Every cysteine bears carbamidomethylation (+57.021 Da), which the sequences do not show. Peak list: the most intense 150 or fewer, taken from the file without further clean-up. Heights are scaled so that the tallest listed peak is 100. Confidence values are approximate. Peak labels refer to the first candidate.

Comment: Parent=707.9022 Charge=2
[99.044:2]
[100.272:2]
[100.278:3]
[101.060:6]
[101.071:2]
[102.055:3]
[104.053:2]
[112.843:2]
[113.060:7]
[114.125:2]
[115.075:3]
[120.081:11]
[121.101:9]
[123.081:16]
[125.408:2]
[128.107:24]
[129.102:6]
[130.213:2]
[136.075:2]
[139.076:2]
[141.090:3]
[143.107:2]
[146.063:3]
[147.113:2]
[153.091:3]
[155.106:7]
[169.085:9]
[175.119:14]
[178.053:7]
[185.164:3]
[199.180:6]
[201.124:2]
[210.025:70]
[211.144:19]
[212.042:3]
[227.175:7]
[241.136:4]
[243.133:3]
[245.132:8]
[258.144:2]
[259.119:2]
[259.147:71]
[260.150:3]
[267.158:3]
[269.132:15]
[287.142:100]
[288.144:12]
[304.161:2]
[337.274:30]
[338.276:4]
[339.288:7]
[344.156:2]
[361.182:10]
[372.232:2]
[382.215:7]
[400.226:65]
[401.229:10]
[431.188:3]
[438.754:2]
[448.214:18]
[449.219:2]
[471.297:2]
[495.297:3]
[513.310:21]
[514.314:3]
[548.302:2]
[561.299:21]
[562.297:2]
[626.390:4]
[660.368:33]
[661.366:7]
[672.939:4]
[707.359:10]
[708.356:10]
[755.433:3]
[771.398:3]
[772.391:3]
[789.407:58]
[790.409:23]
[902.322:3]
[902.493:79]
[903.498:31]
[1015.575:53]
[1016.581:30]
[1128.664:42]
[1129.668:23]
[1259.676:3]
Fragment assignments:
mz,ion
175.12,y1 +R
304.16,y2 +E
361.18,y3 +G
448.21,y4 +S
561.30,y5 +I
660.37,y6 +V
789.41,y7 +E
902.49,y8 +L
1015.58,y9 +L
1128.66,y10 +L
287.14,b2 +(+26.02)-LM(+15.99)
400.23,b3 +L
513.31,b4 +L
626.39,b5 +L
755.43,b6 +E
344.16,y3-NH3
431.19,y4-NH3
771.40,y7-H2O
269.13,b2-H2O
382.22,b3-H2O
495.30,b4-H2O
259.15,a2
372.23,a3
199.18,int. LL-CO
201.12,int. IS
227.18,int. LL
243.13,int. LE
258.14,int. ISG
102.06,imm(E)
104.05,imm(M)
260.15,a2 iso1
288.14,b2 iso1
401.23,b3 iso1
449.22,y4 iso1
514.31,b4 iso1
562.30,y5 iso1
661.37,y6 iso1
790.41,y7 iso1
903.50,y8 iso1
1016.58,y9 iso1
1129.67,y10 iso1
Candidate peptides: {"(+26.02)-LM(+15.99)LLLEVISGER": "probable, 85%"}
Error: -0.2 ppm
Matched intensity: 71%
Neutral mass: 1413.790 Da

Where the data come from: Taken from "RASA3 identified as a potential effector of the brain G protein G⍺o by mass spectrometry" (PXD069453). Sample organism: Mus musculus. Experimental condition: material: whole brain lysate immunoprecipitate; treatment: anti-Gαo IP, GTPγS; dose: 100 µM nucleotide; extract: gel plug in-gel tryptic digest. The sample was digested using trypsin. The fragmentation method was HCD, and the measurements were made on Q Exactive Plus.